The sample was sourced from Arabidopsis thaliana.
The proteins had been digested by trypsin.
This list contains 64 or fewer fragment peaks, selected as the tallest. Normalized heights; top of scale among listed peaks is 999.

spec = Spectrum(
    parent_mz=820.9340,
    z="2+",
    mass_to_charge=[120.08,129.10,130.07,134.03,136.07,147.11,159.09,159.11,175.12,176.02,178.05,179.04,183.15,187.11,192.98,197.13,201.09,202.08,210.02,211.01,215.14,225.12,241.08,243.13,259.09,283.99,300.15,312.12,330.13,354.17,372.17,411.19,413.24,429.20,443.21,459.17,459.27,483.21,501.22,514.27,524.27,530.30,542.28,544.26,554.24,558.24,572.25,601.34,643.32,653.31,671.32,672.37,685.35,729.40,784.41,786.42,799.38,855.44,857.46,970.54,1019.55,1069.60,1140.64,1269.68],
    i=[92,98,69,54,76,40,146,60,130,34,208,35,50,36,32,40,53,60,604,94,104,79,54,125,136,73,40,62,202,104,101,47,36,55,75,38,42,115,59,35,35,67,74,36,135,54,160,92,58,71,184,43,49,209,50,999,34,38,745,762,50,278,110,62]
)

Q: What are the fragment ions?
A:
mz,ion
175.12,y(1) +R
459.27,y(4) +NAV
530.30,y(5) +A
601.34,y(6) +A
672.37,y(7) +A
729.40,y(8) +G
786.42,y(9) +G
857.46,y(10) +A
970.54,y(11) +L
1069.60,y(12) +V
1140.64,y(13) +A
1269.68,y(14) +E
243.13,b(2) +EL
372.17,b(3) +E
501.22,b(4) +E
572.25,b(5) +A
671.32,b(6) +V
784.41,b(7) +L
855.44,b(8) +A
225.12,b(2)-H2O
354.17,b(3)-H2O
483.21,b(4)-H2O
554.24,b(5)-H2O
653.31,b(6)-H2O
215.14,a(2)
544.26,a(5)
201.09,int. EA
241.08,int. EE-H2O
259.09,int. EE
300.15,int. EAV
312.12,int. EEA-H2O
330.13,int. EEA
413.24,int. EAVL
429.20,int. EEAV
443.21,int. LEEA

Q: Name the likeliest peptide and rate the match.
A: ELEEAVLAGGAAANAVR (high)

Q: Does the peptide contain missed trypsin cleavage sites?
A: No.

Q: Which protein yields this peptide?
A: Microtubule-associated protein 70-1 (MAP70.1, Q9C9X0), residues 271 to 287; it is shared, with other genes numbering 10.

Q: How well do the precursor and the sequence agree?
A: The computed m/z is 820.9338; the error is therefore +0.3 ppm.

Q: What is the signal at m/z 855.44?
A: m/z 855.44 = b(8); the first 8 residues (ELEEAVLA), charge 1+.